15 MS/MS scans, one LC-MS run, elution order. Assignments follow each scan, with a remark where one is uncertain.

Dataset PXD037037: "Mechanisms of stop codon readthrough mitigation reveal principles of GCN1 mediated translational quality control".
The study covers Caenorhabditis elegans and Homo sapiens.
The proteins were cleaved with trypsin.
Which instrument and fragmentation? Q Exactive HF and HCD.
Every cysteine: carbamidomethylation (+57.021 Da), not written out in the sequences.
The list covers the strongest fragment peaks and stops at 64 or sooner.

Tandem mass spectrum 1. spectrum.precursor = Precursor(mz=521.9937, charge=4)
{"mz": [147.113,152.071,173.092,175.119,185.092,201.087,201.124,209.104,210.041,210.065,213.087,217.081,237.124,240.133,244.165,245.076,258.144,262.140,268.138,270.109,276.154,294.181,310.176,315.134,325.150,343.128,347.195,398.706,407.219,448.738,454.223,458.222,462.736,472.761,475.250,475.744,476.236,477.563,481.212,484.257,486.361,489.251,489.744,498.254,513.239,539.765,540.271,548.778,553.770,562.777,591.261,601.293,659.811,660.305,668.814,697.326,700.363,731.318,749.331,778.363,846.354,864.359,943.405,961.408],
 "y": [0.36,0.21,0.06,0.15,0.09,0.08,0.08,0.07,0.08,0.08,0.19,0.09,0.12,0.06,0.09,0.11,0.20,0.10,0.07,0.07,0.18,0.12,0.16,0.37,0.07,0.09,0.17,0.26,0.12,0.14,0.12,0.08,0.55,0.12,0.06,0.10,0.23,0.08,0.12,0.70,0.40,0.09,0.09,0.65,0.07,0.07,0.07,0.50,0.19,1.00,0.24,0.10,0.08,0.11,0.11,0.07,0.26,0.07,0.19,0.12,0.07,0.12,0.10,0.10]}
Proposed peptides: {"QRPREEQAEPDGTDEAEK": "firm, 99%"}
Identified fragments: 562.777 is b9²⁺, 498.254 is b8²⁺, 462.736 is b7²⁺, 147.113 is y1, 398.706 is b6²⁺, 591.261 is y5, 476.236 is y4, 258.144 is y2-H2O, 553.770 is b9-H2O²⁺, 749.331 is y7, 213.087 is int(PD), 276.154 is y2, 347.195 is y3, 864.359 is y8, 481.212 is y9²⁺, 454.223 is b7-NH3²⁺, 245.076 is int(DE), 668.814 is b11²⁺, 660.305 is b11-NH3²⁺, 943.405 is y9-H2O, 961.408 is y9, 217.081 is int(TD), 185.092 is int(PD-CO), 489.744 is b8-NH3²⁺, 489.251 is b8-H2O²⁺, 201.087 is int(AE), 458.222 is y4-H2O, 659.811 is b11-H2O²⁺, 697.326 is b12²⁺, 846.354 is y8-H2O, 731.318 is y7-H2O, 270.109 is int(PDG), 268.138 is b2-NH3, 173.092 is int(AE-CO)

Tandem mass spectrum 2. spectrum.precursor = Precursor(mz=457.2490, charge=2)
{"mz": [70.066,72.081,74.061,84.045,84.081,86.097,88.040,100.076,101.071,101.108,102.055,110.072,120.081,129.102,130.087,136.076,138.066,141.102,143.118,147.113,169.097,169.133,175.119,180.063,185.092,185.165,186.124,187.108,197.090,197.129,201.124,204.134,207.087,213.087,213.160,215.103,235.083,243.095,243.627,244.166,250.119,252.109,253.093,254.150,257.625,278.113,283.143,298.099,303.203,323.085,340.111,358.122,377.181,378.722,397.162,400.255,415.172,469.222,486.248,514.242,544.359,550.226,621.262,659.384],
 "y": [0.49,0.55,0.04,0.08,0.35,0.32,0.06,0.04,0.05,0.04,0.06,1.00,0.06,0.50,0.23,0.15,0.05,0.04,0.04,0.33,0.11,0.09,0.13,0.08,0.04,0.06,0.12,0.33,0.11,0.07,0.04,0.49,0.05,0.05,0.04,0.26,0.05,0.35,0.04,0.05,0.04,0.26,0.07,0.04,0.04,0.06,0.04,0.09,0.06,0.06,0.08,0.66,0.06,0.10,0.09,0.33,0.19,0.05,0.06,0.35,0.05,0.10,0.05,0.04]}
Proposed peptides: {"HNYVPVGK": "firm, 99%"}
Identified fragments: 110.072 is H immonium, 72.081 is V immonium, 129.102 is y1-H2O, 70.066 is P immonium, 204.134 is y2, 84.081 is K-NH3 immonium, 514.242 is b4, 187.108 is y2-NH3, 400.255 is y4, 147.113 is y1, 252.109 is b2, 130.087 is y1-NH3, 415.172 is b3, 136.076 is Y immonium, 186.124 is y2-H2O, 169.133 is int(VP-CO), 397.162 is b3-H2O, 197.129 is int(VP), 278.113 is int(NY), 486.248 is a4, 377.181 is int(NYV), 303.203 is y3, 235.083 is b2-NH3, 250.119 is int(NY-CO), 254.150 is int(PVG), 257.625 is b4²⁺, 101.108 is K immonium

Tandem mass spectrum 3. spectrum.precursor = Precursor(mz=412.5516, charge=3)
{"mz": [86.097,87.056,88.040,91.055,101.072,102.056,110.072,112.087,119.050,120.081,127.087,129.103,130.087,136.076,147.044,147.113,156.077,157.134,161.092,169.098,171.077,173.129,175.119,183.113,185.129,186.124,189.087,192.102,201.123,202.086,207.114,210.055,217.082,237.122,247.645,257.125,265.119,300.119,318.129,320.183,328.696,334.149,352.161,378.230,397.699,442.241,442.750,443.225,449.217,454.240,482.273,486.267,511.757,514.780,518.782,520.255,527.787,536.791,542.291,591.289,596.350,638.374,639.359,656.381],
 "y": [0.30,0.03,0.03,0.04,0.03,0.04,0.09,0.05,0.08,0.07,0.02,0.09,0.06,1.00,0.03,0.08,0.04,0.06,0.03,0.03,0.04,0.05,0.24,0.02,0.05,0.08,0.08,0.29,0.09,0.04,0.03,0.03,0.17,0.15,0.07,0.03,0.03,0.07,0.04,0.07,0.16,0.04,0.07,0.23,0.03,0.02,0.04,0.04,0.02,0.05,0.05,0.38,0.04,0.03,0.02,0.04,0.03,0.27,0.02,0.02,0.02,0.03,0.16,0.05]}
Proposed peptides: {"YTSEVPLRDR": "firm, 99%"}
Identified fragments: 136.076 is Y immonium, 486.267 is y8²⁺, 86.097 is L/I immonium, 536.791 is y9²⁺, 175.119 is y1, 378.230 is y6²⁺, 217.082 is int(SE), 328.696 is y5²⁺, 639.359 is y5-NH3, 237.122 is a2, 189.087 is int(TS), 300.119 is int(TSE-H2O), 320.183 is y5-NH3²⁺, 482.273 is int(PLRD), 112.087 is R-NH3 immonium, 656.381 is y5, 442.750 is y7²⁺, 171.077 is int(TS-H2O), 318.129 is int(TSE), 102.056 is E immonium, 638.374 is y5-H2O, 527.787 is y9-H2O²⁺, 88.040 is D immonium, 265.119 is b2, 161.092 is int(TS-CO)

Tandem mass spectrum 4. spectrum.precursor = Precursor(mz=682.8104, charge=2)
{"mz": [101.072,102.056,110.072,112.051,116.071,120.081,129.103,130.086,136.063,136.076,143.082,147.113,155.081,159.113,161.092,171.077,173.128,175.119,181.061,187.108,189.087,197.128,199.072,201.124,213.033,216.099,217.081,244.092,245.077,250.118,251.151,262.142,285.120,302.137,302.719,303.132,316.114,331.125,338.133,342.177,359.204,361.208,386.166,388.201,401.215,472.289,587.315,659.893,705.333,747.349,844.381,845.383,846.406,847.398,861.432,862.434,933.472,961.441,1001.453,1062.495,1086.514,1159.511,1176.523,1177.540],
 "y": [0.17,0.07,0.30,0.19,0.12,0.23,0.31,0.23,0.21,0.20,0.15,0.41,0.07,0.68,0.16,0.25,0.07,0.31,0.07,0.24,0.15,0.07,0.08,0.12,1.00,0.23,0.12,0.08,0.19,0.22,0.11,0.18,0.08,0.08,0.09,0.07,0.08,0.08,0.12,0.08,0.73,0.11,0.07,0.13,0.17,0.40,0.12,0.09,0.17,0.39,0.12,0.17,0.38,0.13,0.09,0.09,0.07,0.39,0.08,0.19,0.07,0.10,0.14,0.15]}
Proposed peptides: {"STNTDVCDIPSR": "firm, 99%"}
Identified fragments: 359.204 is y3, 472.289 is y4, 747.349 is y6, 961.441 is y8, 175.119 is y1, 171.077 is b2-H2O, 1062.495 is y9, 161.092 is a2, 189.087 is b2, 1176.523 is y10, 587.315 is y5, 1159.511 is y10-NH3, 285.120 is b3-H2O, 342.177 is y3-NH3, 331.125 is int(NTD), 303.132 is b3, 386.166 is b4-H2O

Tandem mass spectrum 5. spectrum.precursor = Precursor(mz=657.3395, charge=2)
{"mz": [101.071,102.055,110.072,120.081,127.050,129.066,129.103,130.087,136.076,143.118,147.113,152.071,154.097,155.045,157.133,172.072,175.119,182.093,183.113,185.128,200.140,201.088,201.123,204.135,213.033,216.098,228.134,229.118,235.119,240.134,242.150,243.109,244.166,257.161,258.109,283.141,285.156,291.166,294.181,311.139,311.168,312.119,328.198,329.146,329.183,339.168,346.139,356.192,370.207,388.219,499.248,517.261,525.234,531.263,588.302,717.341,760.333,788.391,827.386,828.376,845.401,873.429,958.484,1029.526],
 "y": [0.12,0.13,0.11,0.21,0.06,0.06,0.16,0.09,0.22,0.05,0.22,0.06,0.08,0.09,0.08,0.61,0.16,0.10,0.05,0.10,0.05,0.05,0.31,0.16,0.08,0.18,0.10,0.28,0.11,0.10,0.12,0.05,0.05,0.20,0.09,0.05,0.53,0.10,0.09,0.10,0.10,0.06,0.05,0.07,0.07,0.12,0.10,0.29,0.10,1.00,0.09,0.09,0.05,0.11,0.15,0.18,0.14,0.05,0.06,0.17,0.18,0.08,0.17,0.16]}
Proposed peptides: {"GNIAIQEAEPSGK": "firm, 99%"}
Identified fragments: 388.219 is y4, 172.072 is b2, 285.156 is b3, 356.192 is b4, 147.113 is y1, 257.161 is a3, 845.401 is y8, 717.341 is y7, 958.484 is y9, 828.376 is y8-NH3, 204.135 is y2, 129.103 is y1-H2O, 1029.526 is y10, 588.302 is y6, 102.055 is E immonium, 101.071 is Q immonium, 339.168 is b4-NH3, 242.150 is int(IQ), 185.128 is int(IA), 228.134 is int(NI), 370.207 is y4-H2O, 291.166 is y3, 155.045 is b2-NH3, 130.087 is y1-NH3, 517.261 is y5, 258.109 is int(QE), 499.248 is y5-H2O, 157.133 is int(IA-CO), 329.146 is int(QEA), 827.386 is y8-H2O, 201.088 is int(EA), 200.140 is int(NI-CO), 328.198 is a4

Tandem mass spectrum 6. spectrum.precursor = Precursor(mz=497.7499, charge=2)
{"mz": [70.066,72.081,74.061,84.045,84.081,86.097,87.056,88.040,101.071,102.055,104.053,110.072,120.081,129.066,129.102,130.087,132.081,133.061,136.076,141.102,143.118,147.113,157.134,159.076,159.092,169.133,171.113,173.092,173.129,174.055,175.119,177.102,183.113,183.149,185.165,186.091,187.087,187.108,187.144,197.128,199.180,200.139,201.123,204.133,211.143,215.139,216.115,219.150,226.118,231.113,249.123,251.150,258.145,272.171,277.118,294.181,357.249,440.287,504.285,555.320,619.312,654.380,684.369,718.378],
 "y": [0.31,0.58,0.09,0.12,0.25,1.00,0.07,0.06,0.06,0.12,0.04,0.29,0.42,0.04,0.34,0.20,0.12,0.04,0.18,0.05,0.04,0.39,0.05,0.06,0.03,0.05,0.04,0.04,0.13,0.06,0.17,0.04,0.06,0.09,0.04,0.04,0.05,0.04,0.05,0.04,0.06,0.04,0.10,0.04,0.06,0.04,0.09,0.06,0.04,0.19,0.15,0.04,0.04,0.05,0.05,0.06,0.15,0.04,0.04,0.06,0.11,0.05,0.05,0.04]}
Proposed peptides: {"EFVDM(ox)PLK": "firm, 99%"}
Identified fragments: 86.097 is L/I immonium, 72.081 is V immonium, 120.081 is F immonium, 147.113 is y1, 129.102 is y1-H2O, 70.066 is P immonium, 84.081 is K-NH3 immonium, 130.087 is y1-NH3, 249.123 is a2, 357.249 is y3, 102.055 is a1, 84.045 is E-H2O immonium, 619.312 is y5, 183.149 is int(PL-CO), 88.040 is D immonium, 211.143 is int(PL), 277.118 is b2, 654.380 is y6-CH4SO, 504.285 is y4, 718.378 is y6, 104.053 is M immonium, 440.287 is y4-CH4SO

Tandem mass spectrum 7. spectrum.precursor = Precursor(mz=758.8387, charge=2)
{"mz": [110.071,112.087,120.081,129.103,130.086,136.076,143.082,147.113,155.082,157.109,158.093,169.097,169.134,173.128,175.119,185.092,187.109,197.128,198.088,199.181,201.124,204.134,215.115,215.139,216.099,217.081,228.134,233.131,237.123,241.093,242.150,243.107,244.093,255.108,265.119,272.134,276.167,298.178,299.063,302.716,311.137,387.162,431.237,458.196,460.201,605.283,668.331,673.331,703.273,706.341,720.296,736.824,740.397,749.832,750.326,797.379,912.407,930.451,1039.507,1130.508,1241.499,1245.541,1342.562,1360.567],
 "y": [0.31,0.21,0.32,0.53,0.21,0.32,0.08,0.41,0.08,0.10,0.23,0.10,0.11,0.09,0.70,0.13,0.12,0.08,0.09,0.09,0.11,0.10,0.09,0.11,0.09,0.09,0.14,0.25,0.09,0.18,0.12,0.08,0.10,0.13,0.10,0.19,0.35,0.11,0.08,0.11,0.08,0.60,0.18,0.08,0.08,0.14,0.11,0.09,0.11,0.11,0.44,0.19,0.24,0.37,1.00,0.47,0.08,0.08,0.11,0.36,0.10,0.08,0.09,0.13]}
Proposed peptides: {"RDDAFDETTSFGR": "firm, 99%"}
Identified fragments: 750.326 is parent-NH3²⁺, 175.119 is y1, 387.162 is b3, 797.379 is y7, 720.296 is b6, 749.832 is parent-H2O²⁺, 1130.508 is y10, 120.081 is F immonium, 158.093 is y1-NH3, 112.087 is R-NH3 immonium, 272.134 is b2, 255.108 is b2-NH3, 1360.567 is y12, 668.331 is y6, 703.273 is b6-NH3, 157.109 is y1-H2O, 215.115 is y2-NH3, 1342.562 is b12, 1245.541 is y11, 912.407 is y8, 458.196 is b4

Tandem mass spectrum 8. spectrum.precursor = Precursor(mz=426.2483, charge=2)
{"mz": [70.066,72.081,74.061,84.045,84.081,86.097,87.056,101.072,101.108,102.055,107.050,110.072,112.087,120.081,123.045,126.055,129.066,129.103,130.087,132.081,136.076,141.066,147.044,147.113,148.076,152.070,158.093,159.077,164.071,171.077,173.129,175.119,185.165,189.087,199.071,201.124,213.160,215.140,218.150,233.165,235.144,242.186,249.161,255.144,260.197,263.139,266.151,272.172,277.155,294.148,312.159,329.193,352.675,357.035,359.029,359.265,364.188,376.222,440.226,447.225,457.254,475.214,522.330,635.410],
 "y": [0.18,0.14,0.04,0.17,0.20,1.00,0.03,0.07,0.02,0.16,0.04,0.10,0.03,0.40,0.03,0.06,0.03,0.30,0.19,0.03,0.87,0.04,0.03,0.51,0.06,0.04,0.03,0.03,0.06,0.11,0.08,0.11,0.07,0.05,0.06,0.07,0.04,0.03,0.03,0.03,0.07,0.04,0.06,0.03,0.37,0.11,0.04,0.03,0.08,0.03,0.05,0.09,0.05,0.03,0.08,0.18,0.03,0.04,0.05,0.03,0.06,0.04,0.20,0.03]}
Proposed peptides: {"ESLYVLK": "firm, 98%"}
Identified fragments: 86.097 is L/I immonium, 136.076 is Y immonium, 147.113 is y1, 260.197 is y2, 129.103 is y1-H2O, 522.330 is y4, 84.081 is K-NH3 immonium, 130.087 is y1-NH3, 359.265 is y3, 84.045 is E-H2O immonium, 102.055 is a1, 72.081 is V immonium, 263.139 is int(YV), 277.155 is int(LY), 173.129 is int(SL-CO), 235.144 is int(YV-CO), 201.124 is int(SL), 185.165 is int(VL-CO), 199.071 is b2-H2O, 249.161 is int(LY-CO), 189.087 is a2, 312.159 is b3-H2O, 376.222 is int(LYV), 242.186 is y2-H2O, 213.160 is int(VL), 475.214 is b4-H2O, 635.410 is y5, 364.188 is int(SLY), 101.108 is K immonium

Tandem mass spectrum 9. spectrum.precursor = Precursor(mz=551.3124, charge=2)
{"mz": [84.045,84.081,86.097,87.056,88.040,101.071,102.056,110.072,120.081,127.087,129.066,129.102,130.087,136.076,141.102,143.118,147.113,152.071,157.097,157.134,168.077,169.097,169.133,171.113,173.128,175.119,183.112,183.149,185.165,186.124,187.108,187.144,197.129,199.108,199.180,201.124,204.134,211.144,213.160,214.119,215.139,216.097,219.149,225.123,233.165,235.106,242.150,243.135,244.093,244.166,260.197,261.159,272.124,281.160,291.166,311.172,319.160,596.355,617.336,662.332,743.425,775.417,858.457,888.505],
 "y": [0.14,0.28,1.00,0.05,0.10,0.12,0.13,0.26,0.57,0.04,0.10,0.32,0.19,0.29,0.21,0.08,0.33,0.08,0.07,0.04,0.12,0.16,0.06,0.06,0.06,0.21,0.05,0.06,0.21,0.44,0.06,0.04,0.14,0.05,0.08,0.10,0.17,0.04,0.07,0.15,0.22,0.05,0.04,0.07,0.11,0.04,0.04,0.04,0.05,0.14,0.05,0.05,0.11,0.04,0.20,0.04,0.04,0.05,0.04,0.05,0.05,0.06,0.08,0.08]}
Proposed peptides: {"NVIIDDATIK": "firm, 99%"}
Identified fragments: 86.097 is L/I immonium, 186.124 is a2, 147.113 is y1, 129.102 is y1-H2O, 84.081 is K-NH3 immonium, 130.087 is y1-NH3, 214.119 is b2, 88.040 is D immonium, 888.505 is y8, 775.417 is y7, 260.197 is y2, 87.056 is a1, 662.332 is y6

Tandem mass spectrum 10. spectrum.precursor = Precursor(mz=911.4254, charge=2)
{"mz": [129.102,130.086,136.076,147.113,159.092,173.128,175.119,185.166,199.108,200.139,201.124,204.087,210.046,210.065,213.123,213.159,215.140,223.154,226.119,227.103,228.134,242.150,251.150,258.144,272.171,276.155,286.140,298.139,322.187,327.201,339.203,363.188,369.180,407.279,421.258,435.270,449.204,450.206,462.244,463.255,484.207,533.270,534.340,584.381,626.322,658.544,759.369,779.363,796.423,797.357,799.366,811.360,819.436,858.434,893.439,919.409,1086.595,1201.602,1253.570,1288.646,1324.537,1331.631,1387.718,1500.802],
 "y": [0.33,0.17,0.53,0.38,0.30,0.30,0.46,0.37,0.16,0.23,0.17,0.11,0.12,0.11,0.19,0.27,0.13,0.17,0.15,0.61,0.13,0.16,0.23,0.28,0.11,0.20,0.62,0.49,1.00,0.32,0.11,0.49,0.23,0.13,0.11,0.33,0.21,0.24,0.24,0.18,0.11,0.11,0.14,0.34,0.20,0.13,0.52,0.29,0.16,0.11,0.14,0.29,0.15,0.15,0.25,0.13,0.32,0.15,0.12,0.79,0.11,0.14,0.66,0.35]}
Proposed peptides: {"SLPEAAM(ox)TM(ox)VPEAWEK": "good, 90%"}
Identified fragments: 759.369 is y6, 147.113 is y1, 129.102 is y1-H2O, 173.128 is a2, 159.092 is W immonium, 811.360 is y14²⁺, 779.363 is y14-CH4SO²⁺, 258.144 is y2-H2O, 276.155 is y2, 130.086 is y1-NH3, 201.124 is b2, 858.434 is y7, 1331.631 is y12-CH4SO, 799.366 is b8-H2O, 1253.570 is y10, 533.270 is y4

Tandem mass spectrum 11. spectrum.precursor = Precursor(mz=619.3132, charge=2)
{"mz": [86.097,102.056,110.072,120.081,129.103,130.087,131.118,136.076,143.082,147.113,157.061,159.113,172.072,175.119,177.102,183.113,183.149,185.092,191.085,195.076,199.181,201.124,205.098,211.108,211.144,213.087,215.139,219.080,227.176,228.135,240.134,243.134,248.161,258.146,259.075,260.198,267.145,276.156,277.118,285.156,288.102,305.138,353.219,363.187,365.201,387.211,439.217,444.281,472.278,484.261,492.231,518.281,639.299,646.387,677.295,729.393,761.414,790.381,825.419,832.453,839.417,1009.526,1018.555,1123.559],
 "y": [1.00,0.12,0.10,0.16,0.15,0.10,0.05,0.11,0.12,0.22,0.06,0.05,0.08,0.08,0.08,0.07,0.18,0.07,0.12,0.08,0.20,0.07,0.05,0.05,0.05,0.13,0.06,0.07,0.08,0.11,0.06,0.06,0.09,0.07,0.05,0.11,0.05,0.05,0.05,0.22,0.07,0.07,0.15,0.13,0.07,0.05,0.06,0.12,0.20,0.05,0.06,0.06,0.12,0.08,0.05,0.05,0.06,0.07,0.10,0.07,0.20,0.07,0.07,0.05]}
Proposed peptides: {"SDPICLIYEK": "tentative, 50%", "SDPICIIYEK": "tentative, 50%"}
I/L variants: identical fragment masses.
Identified fragments, taking the likeliest candidate: 86.097 is L/I immonium, 147.113 is y1, 129.103 is y1-H2O, 102.056 is E immonium, 136.076 is Y immonium, 130.087 is y1-NH3, 825.419 is y6, 258.146 is y2-H2O, 439.217 is y3, 518.281 is y8²⁺, 276.156 is y2, 484.261 is int(PICL)
Likely co-fragmented peptide: INGISIFESEK, charge 2, m/z 618.83; its peaks: 228.135 is b2, 285.156 is b3, 363.187 is y3, 492.231 is y4, 639.299 is y5, 839.417 is y7, 1009.526 is y9, 1123.559 is y10

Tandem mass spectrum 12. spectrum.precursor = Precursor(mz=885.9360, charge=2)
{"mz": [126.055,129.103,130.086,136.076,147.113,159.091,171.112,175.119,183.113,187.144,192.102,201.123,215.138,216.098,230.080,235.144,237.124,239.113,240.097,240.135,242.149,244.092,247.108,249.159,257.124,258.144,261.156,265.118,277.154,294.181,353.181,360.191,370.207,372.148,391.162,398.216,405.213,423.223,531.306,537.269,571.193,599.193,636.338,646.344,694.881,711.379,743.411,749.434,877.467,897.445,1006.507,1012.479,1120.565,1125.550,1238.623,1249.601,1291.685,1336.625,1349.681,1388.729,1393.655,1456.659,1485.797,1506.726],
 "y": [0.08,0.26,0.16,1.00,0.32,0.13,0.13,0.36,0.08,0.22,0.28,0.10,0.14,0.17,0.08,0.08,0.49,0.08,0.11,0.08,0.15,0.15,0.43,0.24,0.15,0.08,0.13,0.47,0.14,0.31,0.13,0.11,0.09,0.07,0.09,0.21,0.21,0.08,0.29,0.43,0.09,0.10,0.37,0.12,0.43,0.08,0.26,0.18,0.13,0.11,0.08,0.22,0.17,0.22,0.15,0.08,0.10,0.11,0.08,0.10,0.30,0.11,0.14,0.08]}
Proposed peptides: {"YTIGSENEQIVNEFK": "firm, 99%"}
Identified fragments: 136.076 is Y immonium, 237.124 is a2, 265.118 is b2, 247.108 is b2-H2O, 537.269 is y4, 636.338 is y5, 147.113 is y1, 294.181 is y2, 1393.655 is y12, 129.103 is y1-H2O, 187.144 is int(TI-CO), 405.213 is y3-H2O, 749.434 is y6, 216.098 is int(EN-CO), 1120.565 is y9, 130.086 is y1-NH3, 242.149 is int(QI), 244.092 is int(EN), 215.138 is int(TI), 277.154 is y2-NH3, 877.467 is y7, 171.112 is int(IG), 1336.625 is y11, 360.191 is b3-H2O, 391.162 is int(NEF), 1506.726 is y13, 1249.601 is y10, 258.144 is int(IGS), 1006.507 is y8, 240.135 is int(IGS-H2O), 423.223 is y3, 372.148 is int(NEQ)

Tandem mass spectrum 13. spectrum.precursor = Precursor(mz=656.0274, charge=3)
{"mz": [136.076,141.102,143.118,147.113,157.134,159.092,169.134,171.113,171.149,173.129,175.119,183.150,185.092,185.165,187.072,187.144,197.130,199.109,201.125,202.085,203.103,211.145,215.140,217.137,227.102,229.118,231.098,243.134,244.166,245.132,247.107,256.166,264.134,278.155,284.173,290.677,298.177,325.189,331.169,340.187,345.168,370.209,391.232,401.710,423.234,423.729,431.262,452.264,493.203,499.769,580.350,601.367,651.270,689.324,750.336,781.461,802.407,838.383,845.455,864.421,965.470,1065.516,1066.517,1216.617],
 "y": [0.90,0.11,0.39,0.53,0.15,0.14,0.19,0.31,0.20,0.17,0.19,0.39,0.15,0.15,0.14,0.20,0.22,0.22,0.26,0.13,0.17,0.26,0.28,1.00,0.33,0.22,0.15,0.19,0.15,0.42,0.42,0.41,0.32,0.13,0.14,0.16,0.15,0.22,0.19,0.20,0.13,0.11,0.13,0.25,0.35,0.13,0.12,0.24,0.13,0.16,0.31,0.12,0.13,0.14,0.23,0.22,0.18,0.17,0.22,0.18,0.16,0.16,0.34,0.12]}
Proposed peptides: {"VVSQHSWLLAPM(ox)AVNAVK": "tentative, 60%", "anything else": "tentative, 40%"}
Identified fragments: 147.113 is y1, 423.234 is y8²⁺, 781.461 is y8-CH4SO, 845.455 is y8, 171.149 is a2, 159.092 is W immonium, 391.232 is y8-CH4SO²⁺, 601.367 is y6, 431.262 is y4

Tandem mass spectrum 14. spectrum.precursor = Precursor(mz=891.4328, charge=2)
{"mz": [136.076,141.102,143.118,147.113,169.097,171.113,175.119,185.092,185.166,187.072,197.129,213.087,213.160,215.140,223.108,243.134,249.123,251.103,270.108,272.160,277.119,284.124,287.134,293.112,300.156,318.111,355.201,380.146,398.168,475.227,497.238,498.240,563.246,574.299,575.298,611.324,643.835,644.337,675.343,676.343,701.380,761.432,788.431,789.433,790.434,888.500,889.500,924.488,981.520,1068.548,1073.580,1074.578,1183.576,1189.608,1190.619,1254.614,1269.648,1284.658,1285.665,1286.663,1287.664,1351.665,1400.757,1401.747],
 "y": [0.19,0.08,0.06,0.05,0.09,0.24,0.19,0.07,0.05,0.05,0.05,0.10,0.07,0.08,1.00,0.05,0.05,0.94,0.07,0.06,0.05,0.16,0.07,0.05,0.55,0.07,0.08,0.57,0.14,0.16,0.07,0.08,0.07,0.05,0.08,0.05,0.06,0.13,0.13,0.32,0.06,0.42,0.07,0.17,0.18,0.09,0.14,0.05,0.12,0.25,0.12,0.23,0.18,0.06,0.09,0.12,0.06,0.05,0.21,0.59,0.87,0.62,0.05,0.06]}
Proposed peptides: {"LGEMPADSGYPAYLAAR": "firm, 99%"}
Identified fragments: 1351.665 is y13, 300.156 is b3, 761.432 is y7, 676.343 is y13²⁺, 1068.548 is y10, 171.113 is b2, 175.119 is y1, 136.076 is Y immonium, 1183.576 is y11, 284.124 is int(PAD), 1254.614 is y12, 981.520 is y9, 318.111 is int(GEM), 272.160 is a3, 143.118 is a2, 924.488 is y8

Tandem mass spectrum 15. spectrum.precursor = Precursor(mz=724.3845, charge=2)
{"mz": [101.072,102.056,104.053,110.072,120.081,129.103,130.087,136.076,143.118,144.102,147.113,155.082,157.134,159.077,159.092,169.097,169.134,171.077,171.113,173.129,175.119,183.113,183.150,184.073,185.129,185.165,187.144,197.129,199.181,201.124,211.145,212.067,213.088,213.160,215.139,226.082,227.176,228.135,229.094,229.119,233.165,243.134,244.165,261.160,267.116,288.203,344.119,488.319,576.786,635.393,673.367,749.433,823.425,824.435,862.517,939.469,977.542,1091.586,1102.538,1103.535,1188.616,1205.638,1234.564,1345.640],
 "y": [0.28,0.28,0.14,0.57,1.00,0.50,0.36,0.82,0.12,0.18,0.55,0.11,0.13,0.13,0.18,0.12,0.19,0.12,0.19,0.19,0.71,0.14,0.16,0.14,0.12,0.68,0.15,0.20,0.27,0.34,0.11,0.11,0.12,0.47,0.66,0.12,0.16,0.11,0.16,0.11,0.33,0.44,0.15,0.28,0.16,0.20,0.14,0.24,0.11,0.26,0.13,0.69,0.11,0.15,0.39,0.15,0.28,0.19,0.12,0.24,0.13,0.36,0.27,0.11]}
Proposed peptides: {"LENNDINFSILR": "firm, 99%"}
Identified fragments: 120.081 is F immonium, 175.119 is y1, 749.433 is y6, 215.139 is a2, 243.134 is b2, 862.517 is y7, 1205.638 is y10, 102.056 is E immonium, 977.542 is y8, 635.393 is y5, 488.319 is y4, 288.203 is y2, 1091.586 is y9, 344.119 is int(NND), 1188.616 is y10-NH3